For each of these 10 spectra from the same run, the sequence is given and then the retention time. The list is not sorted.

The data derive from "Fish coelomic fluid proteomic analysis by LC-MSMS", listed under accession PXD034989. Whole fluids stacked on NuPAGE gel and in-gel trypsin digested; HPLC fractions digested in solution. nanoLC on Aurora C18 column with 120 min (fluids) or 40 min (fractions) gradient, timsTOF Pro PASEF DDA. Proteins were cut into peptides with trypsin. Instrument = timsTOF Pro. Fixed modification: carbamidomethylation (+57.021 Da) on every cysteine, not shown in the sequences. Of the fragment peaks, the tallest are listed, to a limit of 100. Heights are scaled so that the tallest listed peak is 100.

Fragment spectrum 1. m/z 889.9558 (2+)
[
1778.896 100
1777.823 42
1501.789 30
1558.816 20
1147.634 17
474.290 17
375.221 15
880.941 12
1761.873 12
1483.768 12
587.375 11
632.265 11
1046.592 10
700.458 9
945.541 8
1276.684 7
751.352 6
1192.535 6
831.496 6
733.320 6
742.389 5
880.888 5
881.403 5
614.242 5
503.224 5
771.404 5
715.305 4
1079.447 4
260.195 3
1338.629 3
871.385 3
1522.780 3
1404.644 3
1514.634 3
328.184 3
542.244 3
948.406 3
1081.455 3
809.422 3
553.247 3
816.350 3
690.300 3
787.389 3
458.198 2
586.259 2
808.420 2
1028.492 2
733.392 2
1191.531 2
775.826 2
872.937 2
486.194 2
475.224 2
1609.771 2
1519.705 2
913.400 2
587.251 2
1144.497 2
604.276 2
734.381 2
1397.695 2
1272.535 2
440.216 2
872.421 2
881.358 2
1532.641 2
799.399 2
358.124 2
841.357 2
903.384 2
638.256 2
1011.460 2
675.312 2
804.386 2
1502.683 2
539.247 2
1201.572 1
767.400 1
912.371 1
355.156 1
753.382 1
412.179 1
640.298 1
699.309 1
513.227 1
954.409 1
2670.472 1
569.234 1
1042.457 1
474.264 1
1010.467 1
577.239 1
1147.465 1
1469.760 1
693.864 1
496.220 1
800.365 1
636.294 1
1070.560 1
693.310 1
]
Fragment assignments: precursor (1778.896); y13 (1501.789); y14 (1558.816); y10 (1147.634); y4 (474.290); y3 (375.221); precursor-H2O^2 (880.941); y13-H2O (1483.768); y5 (587.375); b6 (632.265); y9 (1046.592); y6 (700.458); y8 (945.541); y11 (1276.684); b11 (1192.535); y7 (831.496); b7 (733.320); y13-H2O^2 (742.389); b5 (503.224); y14-NH3^2 (771.404); b7-H2O (715.305); b10 (1079.447); y2 (260.195); internal IVD (328.184); b9 (948.406); b8-H2O (816.350); y15^2 (808.420); b5-NH3 (486.194); b14 (1519.705); b14-NH3 (1502.683); internal GPQE (412.179); y12-H2O^2 (693.864)
Top hit: YGGPQETTNMLIVDIK, 99%
Retention time: 71.3 min

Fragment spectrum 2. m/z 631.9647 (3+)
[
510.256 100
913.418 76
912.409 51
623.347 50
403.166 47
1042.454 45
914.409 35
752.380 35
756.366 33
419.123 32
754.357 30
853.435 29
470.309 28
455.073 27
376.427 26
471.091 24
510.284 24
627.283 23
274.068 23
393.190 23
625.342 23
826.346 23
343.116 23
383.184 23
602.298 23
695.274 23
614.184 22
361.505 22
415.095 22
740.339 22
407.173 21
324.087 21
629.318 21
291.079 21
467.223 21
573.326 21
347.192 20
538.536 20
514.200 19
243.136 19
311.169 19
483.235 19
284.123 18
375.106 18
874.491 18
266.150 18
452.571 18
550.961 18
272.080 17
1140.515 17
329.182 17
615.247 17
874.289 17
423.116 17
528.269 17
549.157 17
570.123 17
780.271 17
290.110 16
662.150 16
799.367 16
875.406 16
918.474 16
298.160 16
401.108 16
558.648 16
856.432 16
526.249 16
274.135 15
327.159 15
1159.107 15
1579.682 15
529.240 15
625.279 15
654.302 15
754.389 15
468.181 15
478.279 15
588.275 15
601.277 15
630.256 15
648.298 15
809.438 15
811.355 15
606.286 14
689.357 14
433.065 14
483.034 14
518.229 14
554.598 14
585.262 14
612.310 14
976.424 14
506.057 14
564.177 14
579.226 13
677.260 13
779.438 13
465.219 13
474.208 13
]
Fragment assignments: y4 (510.256); y7 (912.409); y5 (623.347); y6 (752.380); b7 (754.357); b8 (853.435); y3 (347.192); y9 (1140.515); y3-H2O (329.182); b5 (528.269)
Top hit: VGIEEPEVECEIYEAK, 99%
Retention time: 65.0 min

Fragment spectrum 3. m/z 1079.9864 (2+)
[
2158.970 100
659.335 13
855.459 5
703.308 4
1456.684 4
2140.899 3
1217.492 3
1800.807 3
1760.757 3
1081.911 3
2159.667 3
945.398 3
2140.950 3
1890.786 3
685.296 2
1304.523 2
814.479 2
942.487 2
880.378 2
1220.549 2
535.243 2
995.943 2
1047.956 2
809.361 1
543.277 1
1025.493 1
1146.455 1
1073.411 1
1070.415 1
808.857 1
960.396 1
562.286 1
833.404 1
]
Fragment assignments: precursor (2158.970); y6 (659.335); y8 (855.459); b7 (703.308); y14 (1456.684); b12 (1217.492); y17 (1760.757); y18^2 (945.398); b7-H2O (685.296); b13 (1304.523); y9 (942.487); y15^2 isotope (809.361); b6 (543.277); b11 (1146.455); y15^2 (808.857); b9 (960.396); y5 (562.286)
Top hit: AVVEGSCPCGEASPVPNSVDK, 99%
Retention time: 39.4 min

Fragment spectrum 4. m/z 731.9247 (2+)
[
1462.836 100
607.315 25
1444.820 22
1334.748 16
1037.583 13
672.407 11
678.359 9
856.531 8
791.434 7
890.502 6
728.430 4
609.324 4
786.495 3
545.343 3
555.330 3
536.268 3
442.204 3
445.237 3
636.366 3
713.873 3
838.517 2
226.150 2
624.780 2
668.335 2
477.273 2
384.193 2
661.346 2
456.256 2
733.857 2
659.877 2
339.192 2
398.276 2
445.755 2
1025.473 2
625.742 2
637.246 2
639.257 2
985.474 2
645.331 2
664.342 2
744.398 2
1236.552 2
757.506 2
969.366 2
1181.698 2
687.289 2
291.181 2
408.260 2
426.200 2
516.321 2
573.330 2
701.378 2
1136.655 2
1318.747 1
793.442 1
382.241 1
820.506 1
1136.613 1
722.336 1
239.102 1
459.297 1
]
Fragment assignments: precursor (1462.836); y5 (607.315); y12 (1334.748); y9 (1037.583); b6 (672.407); y6 (678.359); b8 (856.531); y7 (791.434); y8 (890.502); a5 (545.343); b5-H2O (555.330); b8-H2O (838.517); y8^2 (445.755); b4-H2O (408.260); b5 (573.330); y10 (1136.655); internal VFVL (459.297)
Top hit: KPTVFVLAPPEHK, 99%
Retention time: 35.9 min

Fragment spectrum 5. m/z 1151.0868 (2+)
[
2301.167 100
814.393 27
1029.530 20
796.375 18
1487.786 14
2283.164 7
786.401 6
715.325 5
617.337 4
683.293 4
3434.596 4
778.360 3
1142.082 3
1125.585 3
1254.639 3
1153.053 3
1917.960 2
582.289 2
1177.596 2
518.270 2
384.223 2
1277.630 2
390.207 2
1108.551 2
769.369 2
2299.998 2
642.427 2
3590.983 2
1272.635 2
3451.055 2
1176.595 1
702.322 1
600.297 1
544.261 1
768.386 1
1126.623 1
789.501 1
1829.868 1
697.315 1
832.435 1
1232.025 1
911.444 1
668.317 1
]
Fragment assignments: precursor (2301.167); b8 (814.393); y10 (1029.530); b8-H2O (796.375); y14 (1487.786); a8 (786.401); b7 (715.325); y6 (617.337); precursor-H2O^2 (1142.082); b11 (1125.585); b12-H2O (1254.639); y18 (1917.960); b6-H2O (582.289); y5 (518.270); b4 (384.223); y12 (1277.630); y4 (390.207); b11-NH3 (1108.551); b12 (1272.635); y11 (1176.595); b6 (600.297); b7-H2O (697.315); b9 (911.444)
Top hit: GNVLSEDVPLTFPTDVVQGSAR, 99%
Retention time: 83.9 min

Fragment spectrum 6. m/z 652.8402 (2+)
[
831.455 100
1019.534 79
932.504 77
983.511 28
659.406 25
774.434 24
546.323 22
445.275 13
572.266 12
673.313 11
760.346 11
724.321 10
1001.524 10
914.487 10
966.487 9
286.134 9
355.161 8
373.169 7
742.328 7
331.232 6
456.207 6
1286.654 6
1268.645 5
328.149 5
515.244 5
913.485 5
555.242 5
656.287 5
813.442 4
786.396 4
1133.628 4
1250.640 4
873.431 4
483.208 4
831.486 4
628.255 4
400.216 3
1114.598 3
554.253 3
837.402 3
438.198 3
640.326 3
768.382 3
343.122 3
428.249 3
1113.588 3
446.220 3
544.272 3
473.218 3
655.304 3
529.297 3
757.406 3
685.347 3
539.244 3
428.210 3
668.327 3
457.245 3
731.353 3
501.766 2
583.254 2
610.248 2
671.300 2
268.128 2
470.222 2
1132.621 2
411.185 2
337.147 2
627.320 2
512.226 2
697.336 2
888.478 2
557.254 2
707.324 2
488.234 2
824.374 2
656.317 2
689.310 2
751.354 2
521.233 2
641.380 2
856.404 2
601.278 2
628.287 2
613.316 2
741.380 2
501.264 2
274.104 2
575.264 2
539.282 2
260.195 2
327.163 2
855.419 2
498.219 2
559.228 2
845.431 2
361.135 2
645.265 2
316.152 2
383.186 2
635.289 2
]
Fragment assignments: y8 (831.455); y10 (1019.534); y9 (932.504); y6 (659.406); y7 (774.434); y5 (546.323); y4 (445.275); y10-H2O (1001.524); y9-H2O (914.487); b3 (286.134); b4-H2O (355.161); b4 (373.169); y3 (331.232); b5-H2O (456.207); y8-H2O (813.442); b7-H2O (628.255); internal LTNA (400.216); y11-H2O (1114.598); y4-NH3 (428.249); y5-NH3 (529.297); y7-NH3 (757.406); b3-H2O (268.128); y11 (1132.621); y10-H2O^2 (501.264); internal TGD (274.104); y2 (260.195); internal STGD (361.135); internal DLS (316.152)
Top hit: GDLSTGDLTNAIK, 99%
Retention time: 51.3 min

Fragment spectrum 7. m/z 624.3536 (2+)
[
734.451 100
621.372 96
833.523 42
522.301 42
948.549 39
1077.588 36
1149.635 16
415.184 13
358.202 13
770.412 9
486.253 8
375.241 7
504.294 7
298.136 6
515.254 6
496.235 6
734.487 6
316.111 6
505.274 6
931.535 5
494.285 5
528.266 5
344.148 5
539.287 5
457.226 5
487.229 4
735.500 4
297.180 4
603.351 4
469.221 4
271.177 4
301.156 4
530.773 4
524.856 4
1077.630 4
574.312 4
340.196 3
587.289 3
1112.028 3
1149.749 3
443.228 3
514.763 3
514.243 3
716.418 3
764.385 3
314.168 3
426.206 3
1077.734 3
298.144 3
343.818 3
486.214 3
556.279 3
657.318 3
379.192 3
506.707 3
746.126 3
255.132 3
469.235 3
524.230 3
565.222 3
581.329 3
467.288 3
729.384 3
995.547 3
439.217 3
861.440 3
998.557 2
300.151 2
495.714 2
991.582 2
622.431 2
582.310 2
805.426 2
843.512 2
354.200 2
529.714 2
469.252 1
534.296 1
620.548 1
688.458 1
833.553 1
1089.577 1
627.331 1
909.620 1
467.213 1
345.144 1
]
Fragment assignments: y6 (734.451); y5 (621.372); y7 (833.523); y4 (522.301); y8 (948.549); y9 (1077.588); b4 (415.184); y3-NH3 (358.202); a5 (486.253); y4-H2O (504.294); b5-H2O (496.235); internal AED (316.111); y4-NH3 (505.274); y8-NH3 (931.535); internal EDVL (457.226); y5-H2O (603.351); y2-NH3 (271.177); b5 (514.243); b3 (300.151); b6 (627.331)
Top hit: VAEDVLVFSLR, 99%
Retention time: 74.8 min

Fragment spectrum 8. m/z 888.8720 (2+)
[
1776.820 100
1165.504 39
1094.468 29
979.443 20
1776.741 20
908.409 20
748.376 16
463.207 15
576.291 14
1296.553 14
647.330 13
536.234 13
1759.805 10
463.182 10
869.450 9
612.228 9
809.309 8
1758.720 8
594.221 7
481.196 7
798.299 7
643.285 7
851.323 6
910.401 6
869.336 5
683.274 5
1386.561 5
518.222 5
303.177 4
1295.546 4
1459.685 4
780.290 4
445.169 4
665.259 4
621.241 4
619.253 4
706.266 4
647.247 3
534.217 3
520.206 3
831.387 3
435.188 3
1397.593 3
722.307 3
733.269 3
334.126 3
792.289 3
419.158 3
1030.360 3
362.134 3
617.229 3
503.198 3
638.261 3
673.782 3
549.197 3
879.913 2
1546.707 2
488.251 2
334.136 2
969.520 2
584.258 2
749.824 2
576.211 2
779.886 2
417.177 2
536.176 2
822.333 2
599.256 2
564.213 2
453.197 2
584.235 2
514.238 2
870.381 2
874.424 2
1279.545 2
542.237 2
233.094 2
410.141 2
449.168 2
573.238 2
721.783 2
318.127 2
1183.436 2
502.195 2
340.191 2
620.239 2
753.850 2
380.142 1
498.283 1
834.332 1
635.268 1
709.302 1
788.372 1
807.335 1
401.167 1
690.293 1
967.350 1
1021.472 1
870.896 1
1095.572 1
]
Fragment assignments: y10 (1165.504); y9 (1094.468); y8 (979.443); precursor (1776.741); y7 (908.409); y6 (748.376); y3 (463.207); y4 (576.291); y11 (1296.553); y5 (647.330); b4-H2O (463.182); b5 (612.228); b5-H2O (594.221); b4 (481.196); b7 (798.299); b8-H2O (851.323); b8 (869.336); b6 (683.274); y2 (303.177); b7-H2O (780.290); b6-H2O (665.259); y12 (1397.593); internal TMAD (419.158); b3-H2O (362.134); y13^2 (749.824); a4 (453.197); a5 (584.235); y11-NH3 (1279.545); internal TM (233.094); internal DTTM (449.168); internal DTT (318.127); b11-H2O (1183.436); b3 (380.142); y14^2 (807.335); y12-H2O^2 (690.293)
Top hit: YDTTMADACTALCQR, 99%
Retention time: 47.4 min

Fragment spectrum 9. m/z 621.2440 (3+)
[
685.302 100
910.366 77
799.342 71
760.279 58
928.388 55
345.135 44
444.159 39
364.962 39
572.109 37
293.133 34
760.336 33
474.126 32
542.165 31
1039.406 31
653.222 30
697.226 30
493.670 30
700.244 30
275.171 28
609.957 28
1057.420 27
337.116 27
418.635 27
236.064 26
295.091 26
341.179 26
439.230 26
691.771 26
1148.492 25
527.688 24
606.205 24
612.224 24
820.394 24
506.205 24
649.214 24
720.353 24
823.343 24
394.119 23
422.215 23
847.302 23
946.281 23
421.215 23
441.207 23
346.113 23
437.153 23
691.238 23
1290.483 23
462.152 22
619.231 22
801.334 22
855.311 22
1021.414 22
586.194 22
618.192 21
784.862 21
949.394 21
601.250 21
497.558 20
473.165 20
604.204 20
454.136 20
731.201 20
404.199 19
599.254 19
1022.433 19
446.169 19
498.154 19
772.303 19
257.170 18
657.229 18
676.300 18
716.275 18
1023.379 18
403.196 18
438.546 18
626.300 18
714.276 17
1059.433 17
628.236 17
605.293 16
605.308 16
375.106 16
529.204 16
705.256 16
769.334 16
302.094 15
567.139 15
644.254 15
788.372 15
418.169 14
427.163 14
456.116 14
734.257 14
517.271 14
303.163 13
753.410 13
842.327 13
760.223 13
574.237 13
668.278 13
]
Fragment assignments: y5 (685.302); y7-H2O (910.366); y6 (799.342); y7 (928.388); y8-H2O (1039.406); y2 (275.171); y8 (1057.420); y3-NH3 (421.215); b4 (446.169); b6 (734.257); b5 (574.237); y5-NH3 (668.278)
Top hit: GDLCQCAEENCSYQK, 99%
Retention time: 24.6 min

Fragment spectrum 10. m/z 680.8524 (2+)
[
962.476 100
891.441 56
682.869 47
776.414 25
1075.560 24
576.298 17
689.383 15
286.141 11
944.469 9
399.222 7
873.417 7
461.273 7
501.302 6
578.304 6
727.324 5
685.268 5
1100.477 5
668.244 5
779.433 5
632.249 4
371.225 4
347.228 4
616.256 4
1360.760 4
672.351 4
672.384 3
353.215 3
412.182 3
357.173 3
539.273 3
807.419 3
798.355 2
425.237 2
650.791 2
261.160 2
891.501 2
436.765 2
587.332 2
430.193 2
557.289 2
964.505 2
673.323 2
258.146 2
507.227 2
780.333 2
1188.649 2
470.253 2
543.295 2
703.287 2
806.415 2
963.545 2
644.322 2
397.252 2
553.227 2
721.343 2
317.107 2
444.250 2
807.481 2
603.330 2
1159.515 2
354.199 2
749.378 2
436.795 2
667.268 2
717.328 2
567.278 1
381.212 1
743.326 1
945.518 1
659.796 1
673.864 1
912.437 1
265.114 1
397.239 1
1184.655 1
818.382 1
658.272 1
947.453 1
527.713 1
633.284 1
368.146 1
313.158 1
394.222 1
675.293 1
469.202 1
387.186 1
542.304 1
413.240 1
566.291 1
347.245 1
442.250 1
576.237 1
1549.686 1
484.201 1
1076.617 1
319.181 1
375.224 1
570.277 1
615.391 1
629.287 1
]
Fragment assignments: y9 (962.476); y8 (891.441); y7 (776.414); y10 (1075.560); y5 (576.298); y6 (689.383); b3 (286.141); y9-H2O (944.469); b4 (399.222); y4 (461.273); a4 (371.225); y3 (347.228); internal SIDN (430.193); a3 (258.146); y11 (1188.649); internal DNS (317.107); y4-NH3 (444.250); b6-H2O (567.278); b4-H2O (381.212); internal LADS (387.186); internal DLLA (413.240)
Top hit: GDLLADSIDNSIK, 99%
Retention time: 62.8 min